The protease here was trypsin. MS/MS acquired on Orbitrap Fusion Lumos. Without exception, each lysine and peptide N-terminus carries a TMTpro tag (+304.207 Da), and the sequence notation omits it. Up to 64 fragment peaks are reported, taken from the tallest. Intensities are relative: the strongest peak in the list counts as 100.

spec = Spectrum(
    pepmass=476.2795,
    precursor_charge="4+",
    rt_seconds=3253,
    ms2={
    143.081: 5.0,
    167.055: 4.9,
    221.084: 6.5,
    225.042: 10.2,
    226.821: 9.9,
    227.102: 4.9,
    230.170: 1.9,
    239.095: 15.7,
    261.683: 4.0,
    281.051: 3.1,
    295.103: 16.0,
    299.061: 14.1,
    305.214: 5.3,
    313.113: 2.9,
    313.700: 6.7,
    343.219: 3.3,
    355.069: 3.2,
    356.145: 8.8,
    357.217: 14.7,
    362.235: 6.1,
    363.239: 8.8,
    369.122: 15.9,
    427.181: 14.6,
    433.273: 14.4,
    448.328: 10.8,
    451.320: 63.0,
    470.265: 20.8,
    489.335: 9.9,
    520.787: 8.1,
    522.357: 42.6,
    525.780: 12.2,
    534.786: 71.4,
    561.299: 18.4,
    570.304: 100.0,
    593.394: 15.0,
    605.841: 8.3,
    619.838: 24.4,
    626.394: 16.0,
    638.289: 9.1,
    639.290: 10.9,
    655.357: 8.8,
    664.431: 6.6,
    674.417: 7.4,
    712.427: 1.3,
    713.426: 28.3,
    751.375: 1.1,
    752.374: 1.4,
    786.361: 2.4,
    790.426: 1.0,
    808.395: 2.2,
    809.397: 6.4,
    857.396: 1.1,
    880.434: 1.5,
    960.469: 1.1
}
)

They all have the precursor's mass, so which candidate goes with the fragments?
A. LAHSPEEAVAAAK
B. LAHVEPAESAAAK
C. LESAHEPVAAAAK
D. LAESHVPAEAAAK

LAHSPEEAVAAAK, option A. Per candidate, the matched b and y ions number 15 for A, 11 for B, 8 for C and 8 for D.

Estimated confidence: 99%
Annotated peaks: 570.304 [b8(2+)]; 534.786 [b7(2+)]; 451.320 [y1]; 522.357 [y2]; 713.426 [b4]; 619.838 [b9(2+)]; 470.265 [b6(2+)]; 561.299 [b8-H2O(2+)]; 626.394 [b3]; 593.394 [y3]; 357.217 [b4(2+)]; 427.181 [int PEEA]; 525.780 [b7-H2O(2+)]; 489.335 [b2]; 356.145 [int PEE]; 655.357 [b10(2+)]; 313.700 [b3(2+)]; 664.431 [y4]; 305.214 [intact tag]; 143.081 [int AA]; 227.102 [int PE]; 261.683 [y2(2+)]